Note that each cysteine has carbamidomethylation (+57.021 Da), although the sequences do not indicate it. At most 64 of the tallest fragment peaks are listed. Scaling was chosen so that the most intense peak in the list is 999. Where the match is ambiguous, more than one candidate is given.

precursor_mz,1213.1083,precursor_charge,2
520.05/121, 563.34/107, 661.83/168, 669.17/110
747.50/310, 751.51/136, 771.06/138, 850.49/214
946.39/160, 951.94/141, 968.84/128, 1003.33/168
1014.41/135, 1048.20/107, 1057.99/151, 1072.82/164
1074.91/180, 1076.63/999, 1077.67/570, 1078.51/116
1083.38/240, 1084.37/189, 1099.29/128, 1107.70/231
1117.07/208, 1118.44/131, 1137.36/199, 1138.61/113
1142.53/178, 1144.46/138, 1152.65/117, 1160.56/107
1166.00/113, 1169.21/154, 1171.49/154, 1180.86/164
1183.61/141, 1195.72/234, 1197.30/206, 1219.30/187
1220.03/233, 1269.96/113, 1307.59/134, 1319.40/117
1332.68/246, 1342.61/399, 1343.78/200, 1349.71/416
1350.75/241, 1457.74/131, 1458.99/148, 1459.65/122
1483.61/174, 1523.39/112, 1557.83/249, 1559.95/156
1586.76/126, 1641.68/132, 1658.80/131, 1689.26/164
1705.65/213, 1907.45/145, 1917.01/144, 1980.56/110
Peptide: SGQFNTSFVDEHPELLNYSIK, probable, 90%
PTMs: none | Formula: C109H161N27O36 | Calculated monoisotopic mass: 2424.1598 Da | Order taken from the database: S1-N5, T6-V9, E11-H12, P13-E14, L15-K21
Explained peaks:
m/z 850.49: y7
m/z 946.39: y16^2+
m/z 1076.63: y9
m/z 1077.67: y9 isotope
m/z 1083.38: b10
m/z 1084.37: b10 isotope
m/z 1332.68: b12-NH3
m/z 1342.61: y11
m/z 1343.78: y11 isotope
m/z 1349.71: b12
m/z 1350.75: b12 isotope
m/z 1457.74: y12

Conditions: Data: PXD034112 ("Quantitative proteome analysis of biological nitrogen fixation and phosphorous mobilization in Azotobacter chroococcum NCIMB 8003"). Sample details: organism: Azotobacter chroococcum; strain: NCIMB 8003; material: cells. The proteins were cleaved with trypsin. Instrument: Orbitrap Fusion, CID. Expect fragment mass errors of up to 0.5 m/z.